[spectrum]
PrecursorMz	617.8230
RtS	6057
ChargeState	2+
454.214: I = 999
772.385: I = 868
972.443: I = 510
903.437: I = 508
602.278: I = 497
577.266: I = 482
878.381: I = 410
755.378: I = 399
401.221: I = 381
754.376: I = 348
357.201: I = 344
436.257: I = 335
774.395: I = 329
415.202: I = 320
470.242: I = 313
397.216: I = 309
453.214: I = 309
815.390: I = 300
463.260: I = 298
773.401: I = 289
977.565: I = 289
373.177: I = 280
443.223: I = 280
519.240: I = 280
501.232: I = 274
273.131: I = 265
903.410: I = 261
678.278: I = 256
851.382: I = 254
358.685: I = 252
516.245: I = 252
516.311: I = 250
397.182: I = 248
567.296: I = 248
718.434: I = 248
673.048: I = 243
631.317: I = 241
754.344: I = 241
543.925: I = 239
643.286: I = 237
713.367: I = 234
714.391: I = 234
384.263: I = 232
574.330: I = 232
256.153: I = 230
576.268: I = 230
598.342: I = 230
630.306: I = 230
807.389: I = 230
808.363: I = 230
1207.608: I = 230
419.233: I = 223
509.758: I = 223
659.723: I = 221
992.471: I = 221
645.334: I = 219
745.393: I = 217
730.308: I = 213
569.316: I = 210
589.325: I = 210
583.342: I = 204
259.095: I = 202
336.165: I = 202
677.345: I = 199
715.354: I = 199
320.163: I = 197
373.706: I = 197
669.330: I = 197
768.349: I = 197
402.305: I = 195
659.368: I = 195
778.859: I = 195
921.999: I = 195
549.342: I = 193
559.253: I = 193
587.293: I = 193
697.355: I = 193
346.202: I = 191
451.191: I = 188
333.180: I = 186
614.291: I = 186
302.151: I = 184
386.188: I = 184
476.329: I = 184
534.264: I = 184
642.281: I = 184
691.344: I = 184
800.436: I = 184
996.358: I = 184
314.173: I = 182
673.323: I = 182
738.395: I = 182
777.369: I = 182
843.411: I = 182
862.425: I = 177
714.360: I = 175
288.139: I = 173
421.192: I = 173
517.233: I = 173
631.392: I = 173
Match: EEIFGPVMSIL (confidence 98%)
Calculated monoisotopic mass: 1233.6315 Da | Precursor error: -0.1 ppm | Cleavages seen: 6 of 10 | Taxon: Homo sapiens | Measured neutral mass: 1233.631 Da
Assignments: 772.39 (b7); 972.44 (b9-H2O); 903.44 (b8); 754.38 (b7-H2O); 463.26 (y4); 519.24 (b4); 501.23 (b4-H2O); 576.27 (b5); 259.10 (b2); 659.37 (y6); 673.32 (b6)

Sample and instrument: The sample analysed here came from Homo sapiens. Recorded for this sample: material: cerebral cortex; clinical group: chronic traumatic encephalopathy; extract: sarkosyl-insoluble fraction. Digestion: trypsin. Instrument for these spectra: timsTOF Pro.